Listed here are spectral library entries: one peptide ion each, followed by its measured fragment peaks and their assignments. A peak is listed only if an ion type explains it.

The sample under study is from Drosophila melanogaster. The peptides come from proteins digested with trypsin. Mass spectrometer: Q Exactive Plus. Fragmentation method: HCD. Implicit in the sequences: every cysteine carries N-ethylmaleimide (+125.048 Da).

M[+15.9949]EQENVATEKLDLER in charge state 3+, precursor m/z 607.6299
173.092|16 internal AT
175.119|21 y1
249.091|28 a2
277.086|19 b2
405.145|14 b3
417.246|21 y3
502.275|25 y8^2+
532.274|25 y4
537.794|40 y9^2+
586.296|100 precursor-CH4SO^3+
601.955|21 precursor-NH3^3+
644.350|26 y11^2+
645.357|45 y5
699.866|15 y12-H2O^2+
708.871|49 y12^2+
763.896|16 y13-H2O^2+
764.390|46 y13-NH3^2+
772.900|48 y13^2+
837.423|23 y14^2+
902.495|14 y7
1003.543|26 y8
1074.581|19 y9
Posterior probability: 99%